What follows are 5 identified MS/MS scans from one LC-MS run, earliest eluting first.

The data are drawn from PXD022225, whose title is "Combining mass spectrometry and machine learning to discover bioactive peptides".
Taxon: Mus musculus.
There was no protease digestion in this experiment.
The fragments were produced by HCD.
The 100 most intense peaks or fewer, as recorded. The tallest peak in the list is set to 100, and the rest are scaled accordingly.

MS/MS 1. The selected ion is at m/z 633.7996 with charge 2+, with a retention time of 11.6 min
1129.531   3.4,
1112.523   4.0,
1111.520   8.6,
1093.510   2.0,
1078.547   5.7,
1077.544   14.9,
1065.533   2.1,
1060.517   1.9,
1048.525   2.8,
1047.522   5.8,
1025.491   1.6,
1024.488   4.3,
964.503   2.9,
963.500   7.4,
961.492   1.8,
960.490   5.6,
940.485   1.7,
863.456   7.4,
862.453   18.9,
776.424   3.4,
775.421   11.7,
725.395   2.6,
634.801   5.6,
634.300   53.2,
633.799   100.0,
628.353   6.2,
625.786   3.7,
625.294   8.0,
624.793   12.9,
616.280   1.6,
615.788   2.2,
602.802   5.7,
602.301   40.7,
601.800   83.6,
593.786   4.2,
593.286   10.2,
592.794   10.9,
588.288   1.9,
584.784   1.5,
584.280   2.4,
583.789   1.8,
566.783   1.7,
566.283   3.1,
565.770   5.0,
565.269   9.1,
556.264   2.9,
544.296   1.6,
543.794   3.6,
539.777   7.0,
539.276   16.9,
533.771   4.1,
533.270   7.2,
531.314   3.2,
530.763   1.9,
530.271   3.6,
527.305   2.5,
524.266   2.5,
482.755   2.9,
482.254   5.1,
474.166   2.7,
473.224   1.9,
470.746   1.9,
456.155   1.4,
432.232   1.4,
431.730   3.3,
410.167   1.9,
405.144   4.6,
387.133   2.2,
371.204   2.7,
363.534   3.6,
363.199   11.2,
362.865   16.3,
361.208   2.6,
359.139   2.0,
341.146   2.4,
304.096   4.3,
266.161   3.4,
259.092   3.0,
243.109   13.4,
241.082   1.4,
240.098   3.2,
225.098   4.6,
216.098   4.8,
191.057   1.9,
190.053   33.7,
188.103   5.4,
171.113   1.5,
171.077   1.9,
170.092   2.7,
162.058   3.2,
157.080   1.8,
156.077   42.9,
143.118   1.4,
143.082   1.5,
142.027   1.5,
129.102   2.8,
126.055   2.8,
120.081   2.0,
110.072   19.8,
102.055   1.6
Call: [Acetyl]-M[Oxidation]NTSFTRKSH
Estimated probability: 99%
Explained peaks:
110.072	Imm-H
120.081	Imm-F
156.077	y1+
157.080	y1+ isotope
162.058	a1+
188.103	int. NT-CO
190.053	b1+
191.057	b1+ isotope
216.098	int. NT
225.098	y2-H2O+
240.098	b2-CH4SO+
243.109	y2+
304.096	b2+
341.146	b3-CH4SO+
371.204	y3+
387.133	b3-H2O+
405.144	b3+
431.730	y7++
432.232	y7++ isotope
474.166	b4-H2O+
482.254	y8++
482.755	y8++ isotope
527.305	y4+
530.271	y9-H2O++
530.763	y9-NH3++
539.276	y9++
539.777	y9++ isotope
556.264	b9++
601.800	parent-CH4SO++
602.301	parent-CH4SO++ isotope
602.802	parent-CH4SO++ 2nd isotope
624.793	parent-H2O++
625.294	parent-H2O++ isotope
628.353	y5+
633.799	parent++
634.300	parent++ isotope
634.801	parent++ 2nd isotope
775.421	y6+
776.424	y6+ isotope
862.453	y7+
863.456	y7+ isotope
960.490	b8-CH4SO+
961.492	b8-CH4SO+ isotope
963.500	y8+
964.503	y8+ isotope
1024.488	b8+
1025.491	b8+ isotope
1047.522	b9-CH4SO+
1048.525	b9-CH4SO+ isotope
1060.517	y9-NH3+
1077.544	y9+
1078.547	y9+ isotope
1093.510	b9-H2O+
1111.520	b9+
1112.523	b9+ isotope

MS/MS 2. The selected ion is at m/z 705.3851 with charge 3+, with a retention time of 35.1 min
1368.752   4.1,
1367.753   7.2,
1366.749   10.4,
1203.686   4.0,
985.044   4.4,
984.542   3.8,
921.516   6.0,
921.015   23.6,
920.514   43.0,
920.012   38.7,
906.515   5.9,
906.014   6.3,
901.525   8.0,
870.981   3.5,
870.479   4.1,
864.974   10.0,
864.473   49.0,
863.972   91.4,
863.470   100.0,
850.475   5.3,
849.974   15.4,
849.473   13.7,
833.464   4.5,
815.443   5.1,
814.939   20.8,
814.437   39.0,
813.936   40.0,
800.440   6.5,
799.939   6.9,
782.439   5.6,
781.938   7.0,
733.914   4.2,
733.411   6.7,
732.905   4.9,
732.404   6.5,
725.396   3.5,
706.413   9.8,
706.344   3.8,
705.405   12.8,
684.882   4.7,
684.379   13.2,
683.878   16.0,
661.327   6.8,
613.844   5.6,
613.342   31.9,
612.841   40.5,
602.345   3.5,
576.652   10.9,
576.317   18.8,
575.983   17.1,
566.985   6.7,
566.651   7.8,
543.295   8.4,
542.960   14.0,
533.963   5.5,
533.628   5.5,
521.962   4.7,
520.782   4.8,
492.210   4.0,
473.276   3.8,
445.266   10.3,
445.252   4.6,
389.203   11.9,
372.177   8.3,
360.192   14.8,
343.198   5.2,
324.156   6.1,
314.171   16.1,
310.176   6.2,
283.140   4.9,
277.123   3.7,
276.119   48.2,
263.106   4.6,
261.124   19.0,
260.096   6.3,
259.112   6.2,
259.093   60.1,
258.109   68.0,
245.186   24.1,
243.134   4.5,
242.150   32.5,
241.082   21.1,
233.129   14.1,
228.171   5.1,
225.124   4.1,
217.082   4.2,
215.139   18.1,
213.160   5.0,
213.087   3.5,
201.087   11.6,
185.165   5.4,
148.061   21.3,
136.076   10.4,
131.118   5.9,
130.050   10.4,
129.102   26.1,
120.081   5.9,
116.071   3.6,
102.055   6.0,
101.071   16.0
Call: VKDKAGPHKEIYPYVIQE
Estimated probability: 99%
Explained peaks:
101.071	Imm-Q
102.055	Imm-E
130.050	y1-H2O+
136.076	Imm-Y
148.061	y1+
185.165	int. VI-CO
213.160	int. VI
215.139	int. EI-CO
225.124	int. EI-H2O
228.171	b2+
233.129	int. YP-CO
242.150	int. IQ
243.134	int. EI
258.109	y2-H2O+
259.093	y2-NH3+
259.112	y2-H2O+ isotope
260.096	y2-NH3+ isotope
261.124	int. YP
276.119	y2+
277.123	y2+ isotope
343.198	b3+
360.192	int. PYV
372.177	y3-NH3+
389.203	y3+
473.276	int. PYVI
602.345	b11++
683.878	b12++
684.379	b12++ isotope
684.882	b12++ 2nd isotope
732.404	b13++
732.905	b13++ isotope
733.411	b13++ 2nd isotope
733.914	b13++ 3rd isotope
813.936	b14++
814.437	b14++ isotope
814.939	b14++ 2nd isotope
815.443	b14++ 3rd isotope
833.464	b8+
863.470	b15++
863.972	b15++ isotope
864.473	b15++ 2nd isotope
864.974	b15++ 3rd isotope
920.012	b16++
920.514	b16++ isotope
921.015	b16++ 2nd isotope
921.516	b16++ 3rd isotope
1203.686	b11+
1366.749	b12+
1367.753	b12+ isotope
1368.752	b12+ 2nd isotope

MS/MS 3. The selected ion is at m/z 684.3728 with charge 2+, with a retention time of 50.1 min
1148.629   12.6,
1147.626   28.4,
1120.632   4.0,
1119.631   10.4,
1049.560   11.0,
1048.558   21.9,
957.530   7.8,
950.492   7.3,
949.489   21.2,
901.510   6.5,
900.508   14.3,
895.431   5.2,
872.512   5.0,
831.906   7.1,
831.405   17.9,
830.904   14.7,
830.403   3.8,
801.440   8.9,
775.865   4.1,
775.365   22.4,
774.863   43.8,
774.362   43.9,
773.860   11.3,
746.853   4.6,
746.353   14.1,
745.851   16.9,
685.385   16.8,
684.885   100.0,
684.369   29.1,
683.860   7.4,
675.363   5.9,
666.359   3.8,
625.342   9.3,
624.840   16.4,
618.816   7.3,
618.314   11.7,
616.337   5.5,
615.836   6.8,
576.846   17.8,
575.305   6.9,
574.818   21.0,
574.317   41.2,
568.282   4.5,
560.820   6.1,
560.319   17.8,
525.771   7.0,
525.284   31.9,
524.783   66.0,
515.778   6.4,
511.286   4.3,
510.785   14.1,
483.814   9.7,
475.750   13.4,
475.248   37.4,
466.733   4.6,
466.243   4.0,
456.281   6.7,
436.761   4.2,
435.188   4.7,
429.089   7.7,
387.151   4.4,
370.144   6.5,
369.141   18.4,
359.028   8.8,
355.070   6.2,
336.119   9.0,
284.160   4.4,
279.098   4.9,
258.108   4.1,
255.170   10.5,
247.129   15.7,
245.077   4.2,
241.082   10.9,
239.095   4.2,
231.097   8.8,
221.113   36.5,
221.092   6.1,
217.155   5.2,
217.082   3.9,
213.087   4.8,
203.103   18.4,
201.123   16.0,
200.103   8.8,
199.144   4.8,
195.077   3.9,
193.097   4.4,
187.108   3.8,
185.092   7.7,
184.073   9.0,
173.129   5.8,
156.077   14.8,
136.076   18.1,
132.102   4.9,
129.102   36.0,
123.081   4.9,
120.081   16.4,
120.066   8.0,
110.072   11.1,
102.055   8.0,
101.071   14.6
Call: KFRGPFTDVVTT
Estimated probability: 90%
Explained peaks:
102.055	y1-H2O+
120.066	y1+
120.081	Imm-F
203.103	y2-H2O+
221.113	y2+
466.243	b8-H2O++
466.733	b8-NH3++
475.248	b8++
475.750	b8++ isotope
515.778	b9-H2O++
524.783	b9++
525.284	b9++ isotope
574.317	b10++
574.818	b10++ isotope
615.836	b11-H2O++
616.337	b11-H2O++ isotope
624.840	b11++
625.342	b11++ isotope
675.363	parent-H2O++
684.369	parent++
949.489	b8+
950.492	b8+ isotope
1048.558	b9+
1049.560	b9+ isotope
1119.631	a10+
1120.632	a10+ isotope
1147.626	b10+
1148.629	b10+ isotope

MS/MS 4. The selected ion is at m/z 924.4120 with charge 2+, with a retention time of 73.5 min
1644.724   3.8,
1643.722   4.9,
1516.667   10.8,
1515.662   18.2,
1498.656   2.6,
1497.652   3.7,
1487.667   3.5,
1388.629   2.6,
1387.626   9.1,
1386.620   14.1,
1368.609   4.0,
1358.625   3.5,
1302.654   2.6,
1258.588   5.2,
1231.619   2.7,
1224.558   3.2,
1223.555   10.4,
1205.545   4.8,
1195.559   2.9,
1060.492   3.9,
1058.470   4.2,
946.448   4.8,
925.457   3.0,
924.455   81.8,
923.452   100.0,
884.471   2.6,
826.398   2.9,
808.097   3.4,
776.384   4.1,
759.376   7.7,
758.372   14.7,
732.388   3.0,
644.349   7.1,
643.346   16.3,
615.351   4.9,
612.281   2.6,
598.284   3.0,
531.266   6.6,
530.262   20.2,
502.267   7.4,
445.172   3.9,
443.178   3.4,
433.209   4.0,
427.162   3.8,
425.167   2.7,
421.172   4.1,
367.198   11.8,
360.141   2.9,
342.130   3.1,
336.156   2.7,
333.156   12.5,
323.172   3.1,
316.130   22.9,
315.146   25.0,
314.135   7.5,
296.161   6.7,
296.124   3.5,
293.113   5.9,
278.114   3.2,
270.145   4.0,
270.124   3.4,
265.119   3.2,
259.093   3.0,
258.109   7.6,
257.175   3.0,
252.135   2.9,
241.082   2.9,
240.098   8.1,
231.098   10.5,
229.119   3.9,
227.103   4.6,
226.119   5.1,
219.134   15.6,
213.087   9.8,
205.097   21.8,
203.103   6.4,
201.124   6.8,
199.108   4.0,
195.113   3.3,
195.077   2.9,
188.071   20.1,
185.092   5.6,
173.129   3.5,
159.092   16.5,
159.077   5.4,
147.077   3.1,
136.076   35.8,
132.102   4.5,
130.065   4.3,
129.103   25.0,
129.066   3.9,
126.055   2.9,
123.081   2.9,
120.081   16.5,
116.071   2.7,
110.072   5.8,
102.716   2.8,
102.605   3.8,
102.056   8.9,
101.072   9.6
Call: ETTEESLRNYYEQW
Estimated probability: 99%
Explained peaks:
101.072	Imm-Q
102.056	a1+
136.076	Imm-Y
159.092	Imm-W
203.103	a2+
205.097	y1+
213.087	b2-H2O+
231.098	b2+
314.135	b3-H2O+
315.146	y2-H2O+
316.130	y2-NH3+
333.156	y2+
342.130	int. TEE-H2O
360.141	int. TEE
421.172	int. YEQ
443.178	b4-H2O+
445.172	y3-NH3+
612.281	b10++
946.448	b8+
1058.470	y7+
1060.492	b9+
1195.559	a10+
1205.545	b10-H2O+
1223.555	b10+
1224.558	b10+ isotope
1258.588	y9+
1358.625	a11+
1368.609	b11-H2O+
1386.620	b11+
1387.626	b11+ isotope
1388.629	b11+ 2nd isotope
1487.667	a12+
1497.652	b12-H2O+
1498.656	b12-H2O+ isotope
1515.662	b12+
1516.667	b12+ isotope
1643.722	b13+
1644.724	b13+ isotope

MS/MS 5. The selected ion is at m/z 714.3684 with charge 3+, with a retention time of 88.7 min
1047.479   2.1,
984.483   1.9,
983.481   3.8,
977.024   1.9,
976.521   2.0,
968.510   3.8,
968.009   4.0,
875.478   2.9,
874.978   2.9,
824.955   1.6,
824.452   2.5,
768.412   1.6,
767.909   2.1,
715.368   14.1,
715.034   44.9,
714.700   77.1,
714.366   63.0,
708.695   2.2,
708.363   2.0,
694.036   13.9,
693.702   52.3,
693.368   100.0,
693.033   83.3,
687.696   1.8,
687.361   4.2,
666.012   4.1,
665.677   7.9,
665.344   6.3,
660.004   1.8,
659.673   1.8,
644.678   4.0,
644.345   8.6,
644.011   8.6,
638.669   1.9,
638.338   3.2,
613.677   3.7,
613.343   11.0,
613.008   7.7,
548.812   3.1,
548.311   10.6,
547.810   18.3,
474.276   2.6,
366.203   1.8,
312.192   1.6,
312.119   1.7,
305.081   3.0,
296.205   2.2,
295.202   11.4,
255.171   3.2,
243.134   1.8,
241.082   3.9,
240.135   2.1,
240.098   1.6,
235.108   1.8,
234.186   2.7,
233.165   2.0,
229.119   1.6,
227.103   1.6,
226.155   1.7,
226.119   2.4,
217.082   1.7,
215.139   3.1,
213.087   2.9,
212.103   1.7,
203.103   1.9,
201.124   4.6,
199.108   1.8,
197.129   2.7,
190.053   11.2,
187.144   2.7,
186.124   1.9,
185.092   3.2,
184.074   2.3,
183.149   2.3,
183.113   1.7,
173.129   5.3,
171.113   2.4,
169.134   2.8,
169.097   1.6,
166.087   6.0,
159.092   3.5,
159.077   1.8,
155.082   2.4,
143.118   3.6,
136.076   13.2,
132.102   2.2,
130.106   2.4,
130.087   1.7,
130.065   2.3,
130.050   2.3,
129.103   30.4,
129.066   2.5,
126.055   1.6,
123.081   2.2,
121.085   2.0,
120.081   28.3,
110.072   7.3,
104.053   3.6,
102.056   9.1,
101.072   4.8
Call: [Acetyl]-M[Oxidation]DATLTAREIRERFINF
Estimated probability: 90%
Explained peaks:
102.056	Imm-E
104.053	Imm-M
120.081	Imm-F
121.085	Imm-F isotope
166.087	y1+
190.053	b1+
241.082	b2-CH4SO+
305.081	b2+
312.119	b3-CH4SO+
547.810	y8++
548.311	y8++ isotope
548.812	y8++ 2nd isotope
613.008	y15+++
613.343	y15+++ isotope
613.677	y15+++ 2nd isotope
693.033	parent-CH4SO+++
693.368	parent-CH4SO+++ isotope
693.702	parent-CH4SO+++ 2nd isotope
694.036	parent-CH4SO+++ 3rd isotope
708.363	parent-H2O+++
708.695	parent-H2O+++ isotope
714.366	parent+++
714.700	parent+++ isotope
715.034	parent+++ 2nd isotope
715.368	parent+++ 3rd isotope
767.909	y12-NH3++
768.412	y12-NH3++ isotope
824.452	y13-NH3++
824.955	y13-NH3++ isotope
874.978	y14-NH3++
875.478	y14-NH3++ isotope
968.009	y16-NH3++
968.510	y16-NH3++ isotope
976.521	y16++
977.024	y16++ isotope
983.481	b9-CH4SO+
984.483	b9-CH4SO+ isotope
1047.479	b9+